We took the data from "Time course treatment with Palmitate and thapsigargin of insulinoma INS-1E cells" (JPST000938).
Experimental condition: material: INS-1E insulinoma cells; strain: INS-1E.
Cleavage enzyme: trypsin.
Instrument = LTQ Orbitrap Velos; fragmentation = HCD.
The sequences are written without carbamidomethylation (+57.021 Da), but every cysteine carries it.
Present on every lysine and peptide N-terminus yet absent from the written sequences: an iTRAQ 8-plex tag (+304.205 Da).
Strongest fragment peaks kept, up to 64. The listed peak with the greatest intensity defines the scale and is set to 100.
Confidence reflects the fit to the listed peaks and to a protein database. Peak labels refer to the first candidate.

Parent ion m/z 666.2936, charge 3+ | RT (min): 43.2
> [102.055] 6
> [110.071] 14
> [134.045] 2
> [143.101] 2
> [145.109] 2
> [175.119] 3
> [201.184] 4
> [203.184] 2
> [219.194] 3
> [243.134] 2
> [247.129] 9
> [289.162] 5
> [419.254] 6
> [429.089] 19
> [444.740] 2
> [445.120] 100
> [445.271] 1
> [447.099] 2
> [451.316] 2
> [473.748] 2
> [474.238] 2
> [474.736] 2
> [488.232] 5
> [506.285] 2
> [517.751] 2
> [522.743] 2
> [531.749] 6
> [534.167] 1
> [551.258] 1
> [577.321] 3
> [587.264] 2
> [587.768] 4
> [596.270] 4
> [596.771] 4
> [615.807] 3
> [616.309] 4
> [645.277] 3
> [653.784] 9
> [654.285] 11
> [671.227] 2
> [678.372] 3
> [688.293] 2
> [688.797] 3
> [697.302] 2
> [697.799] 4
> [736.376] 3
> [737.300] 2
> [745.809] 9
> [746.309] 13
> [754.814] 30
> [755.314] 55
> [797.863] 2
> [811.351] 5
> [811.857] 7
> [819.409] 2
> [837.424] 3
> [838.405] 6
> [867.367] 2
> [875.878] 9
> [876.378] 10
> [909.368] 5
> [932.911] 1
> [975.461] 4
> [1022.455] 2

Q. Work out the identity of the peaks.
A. {"134.045": "y1", "247.129": "y2", "419.254": "b1", "506.285": "b2", "577.321": "b3", "678.372": "b4", "838.405": "b5", "975.461": "b6", "488.232": "b6 2+", "531.749": "b7 2+", "596.270": "b8 2+", "653.784": "b9 2+", "697.302": "b10 2+", "754.814": "b11 2+", "811.351": "b12 2+", "875.878": "b13 2+", "737.300": "y13-H2O 2+", "522.743": "b7-H2O 2+", "587.264": "b8-H2O 2+", "645.277": "b9-NH3 2+", "688.293": "b10-H2O 2+", "745.809": "b11-H2O 2+", "867.367": "b13-NH3 2+", "102.055": "immonium E", "110.071": "immonium H", "596.771": "b8 2+ M+1", "654.285": "b9 2+ M+1", "697.799": "b10 2+ M+1", "746.309": "b11-H2O 2+ M+1", "755.314": "b11 2+ M+1", "811.857": "b12 2+ M+1", "876.378": "b13 2+ M+1"}

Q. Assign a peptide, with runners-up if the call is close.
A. NSATCHSEDSDLEID
Estimated confidence: secure, 99%

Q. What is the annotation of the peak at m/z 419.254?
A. The ion observed at m/z 419.254 is b1. It represents the first residue (N), charge 1+.

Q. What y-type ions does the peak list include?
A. y1 and y2.

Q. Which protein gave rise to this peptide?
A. Phosducin-like protein (Pdcl, Q63737, Rattus norvegicus), residues 287 to 301.

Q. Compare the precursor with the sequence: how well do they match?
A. The calculated m/z is 666.2951, so the error is -2.2 ppm.